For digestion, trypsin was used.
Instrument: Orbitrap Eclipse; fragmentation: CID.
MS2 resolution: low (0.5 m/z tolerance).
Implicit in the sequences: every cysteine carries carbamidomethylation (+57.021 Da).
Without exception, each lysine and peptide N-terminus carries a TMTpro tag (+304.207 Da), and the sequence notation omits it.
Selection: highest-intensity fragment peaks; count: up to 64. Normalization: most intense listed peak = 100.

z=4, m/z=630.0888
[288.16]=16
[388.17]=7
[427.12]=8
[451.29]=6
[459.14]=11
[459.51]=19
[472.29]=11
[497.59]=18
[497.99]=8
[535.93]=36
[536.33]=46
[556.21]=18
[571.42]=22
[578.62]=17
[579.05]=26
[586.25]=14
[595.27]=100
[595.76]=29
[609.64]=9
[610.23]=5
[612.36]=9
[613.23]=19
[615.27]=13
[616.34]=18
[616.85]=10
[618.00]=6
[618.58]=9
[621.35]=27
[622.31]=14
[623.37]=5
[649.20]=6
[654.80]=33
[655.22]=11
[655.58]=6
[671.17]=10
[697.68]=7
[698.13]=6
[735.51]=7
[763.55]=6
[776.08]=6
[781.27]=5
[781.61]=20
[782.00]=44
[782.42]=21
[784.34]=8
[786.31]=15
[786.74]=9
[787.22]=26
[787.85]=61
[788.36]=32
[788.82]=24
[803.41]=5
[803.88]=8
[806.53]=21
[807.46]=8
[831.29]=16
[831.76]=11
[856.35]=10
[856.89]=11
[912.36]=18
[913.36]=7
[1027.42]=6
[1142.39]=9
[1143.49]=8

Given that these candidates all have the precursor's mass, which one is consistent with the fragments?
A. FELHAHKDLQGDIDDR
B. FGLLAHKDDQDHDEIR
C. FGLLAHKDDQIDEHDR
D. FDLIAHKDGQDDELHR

Answer: C
Matching b and y ions: 5 for A, 20 for B, 24 for C and 10 for D.

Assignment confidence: secure
Assignments:
427.12  y3
556.21  y4
671.17  y5
784.34  y6
912.36  y7
1027.42  y8
1142.39  y9
787.85  y10^2+
856.89  y11^2+
595.27  y12^3+
735.51  b4
806.53  b5
472.29  b6^2+
803.41  b9^2+
536.33  b9^3+
654.80  b12^3+
782.00  b15^3+
571.42  y11^3+ or y9^2+
807.46  b5 iso1
913.36  y7 iso1
1143.49  y9 iso1